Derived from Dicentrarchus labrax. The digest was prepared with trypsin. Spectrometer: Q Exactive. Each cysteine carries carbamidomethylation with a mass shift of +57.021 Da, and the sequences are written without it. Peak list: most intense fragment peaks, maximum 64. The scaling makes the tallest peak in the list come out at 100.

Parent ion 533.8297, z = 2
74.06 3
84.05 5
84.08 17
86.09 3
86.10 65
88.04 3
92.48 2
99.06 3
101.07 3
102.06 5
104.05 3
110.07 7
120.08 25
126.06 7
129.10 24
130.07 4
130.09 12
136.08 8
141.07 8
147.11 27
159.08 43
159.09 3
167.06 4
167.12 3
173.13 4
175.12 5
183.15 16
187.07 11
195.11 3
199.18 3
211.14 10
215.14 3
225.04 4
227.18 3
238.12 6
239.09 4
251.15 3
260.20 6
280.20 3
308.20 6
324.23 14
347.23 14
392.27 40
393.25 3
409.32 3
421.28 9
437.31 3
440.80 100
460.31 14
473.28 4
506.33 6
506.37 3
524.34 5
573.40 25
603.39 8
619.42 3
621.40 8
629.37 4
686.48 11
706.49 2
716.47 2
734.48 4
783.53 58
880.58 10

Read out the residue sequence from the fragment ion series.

Precursor m/z = 533.8297, charge = 2+, neutral mass = 1065.645 Da.

Reading from the C-terminal end, the y series starts at water plus a proton (19.018):
y1 147.11: +128.09 = K
y2 260.20: +113.09 = L/I
y3 347.23: +87.03 = S
y4 460.31: +113.08 = L/I
y5 573.40: +113.09 = L/I
y6 686.48: +113.08 = L/I
y7 783.53: +97.05 = P
y8 880.58: +97.05 = P
From: last y ion; to: whole peptide (MH+); difference: 186.07 = possibly W, or A + D, or E + G

So far the sequence reads <gap 186.07>PPLLLSLK, with masses in place of the unread parts. Each L may be isoleucine.

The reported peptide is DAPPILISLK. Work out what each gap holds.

186.07 = DA (calculated 186.064)
Total: 1065.643 Da calculated, 1065.645 Da from the precursor.

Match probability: 0.99
What each peak is:
440.80	y8^2
86.10	immonium L/I
783.53	y7
159.08	a2
392.27	y7^2
147.11	y1
573.40	y5
129.10	y1-H2O
84.08	immonium K-NH3
183.15	internal PI-CO
347.23	y3
460.31	y4
324.23	internal PIL
130.09	y1-NH3
686.48	y6
187.07	b2
880.58	y8
211.14	internal PI
421.28	internal PPIL
621.40	internal PPILIS
308.20	internal PPI
260.20	y2
524.34	internal PILIS
195.11	internal PP
437.31	internal PILI
199.18	internal IL-CO
167.12	internal PP-CO
88.04	a1
227.18	internal IL